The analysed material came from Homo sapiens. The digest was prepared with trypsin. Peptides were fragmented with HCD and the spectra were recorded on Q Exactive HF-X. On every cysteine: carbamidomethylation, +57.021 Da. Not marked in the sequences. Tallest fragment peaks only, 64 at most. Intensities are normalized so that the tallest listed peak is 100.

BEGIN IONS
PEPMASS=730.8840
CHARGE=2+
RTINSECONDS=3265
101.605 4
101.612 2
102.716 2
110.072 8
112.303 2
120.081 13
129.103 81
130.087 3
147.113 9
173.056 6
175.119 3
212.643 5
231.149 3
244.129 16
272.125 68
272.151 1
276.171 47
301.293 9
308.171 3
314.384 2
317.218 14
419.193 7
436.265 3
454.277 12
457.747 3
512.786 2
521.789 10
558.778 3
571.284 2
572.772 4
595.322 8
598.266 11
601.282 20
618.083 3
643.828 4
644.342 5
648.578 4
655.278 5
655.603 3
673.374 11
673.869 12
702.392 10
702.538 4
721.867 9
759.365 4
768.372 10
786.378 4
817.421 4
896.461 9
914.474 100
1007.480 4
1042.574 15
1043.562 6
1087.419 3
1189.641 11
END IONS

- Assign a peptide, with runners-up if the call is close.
  DGVFKPDTFHGLK (very high)

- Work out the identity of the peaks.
  - 110.072: imm. H
- 120.081: imm. F
- 129.103: y1-H2O+
- 130.087: y1-NH3+
- 147.113: y1+
- 173.056: b2+
- 244.129: a3+
- 272.125: b3+
- 276.171: int FK
- 308.171: int HGL
- 317.218: y3+
- 419.193: b4+
- 436.265: y4-H2O+
- 454.277: y4+
- 457.747: y8++
- 512.786: y9-H2O++
- 521.789: y9++
- 572.772: b10++
- 595.322: y10++
- 598.266: int PDTFH
- 601.282: b11++
- 644.342: b6+
- 673.374: y12++
- 702.392: y6+
- 721.867: precursor-H2O++
- 759.365: b7+
- 817.421: y7+
- 896.461: y8-H2O+
- 914.474: y8+
- 1007.480: b9+
- 1042.574: y9+
- 1189.641: y10+

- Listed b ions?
  b2, b3, b4, b6, b7, b9, b10 and b11.

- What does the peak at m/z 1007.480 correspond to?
  The signal at m/z 1007.480 is annotated b9+: the first 9 residues (DGVFKPDTF), charge 1+.

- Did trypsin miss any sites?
  No site was missed.

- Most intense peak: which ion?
  m/z: 914.474 | Ion: y8+ | Description: the last 8 residues (PDTFHGLK), charge 1+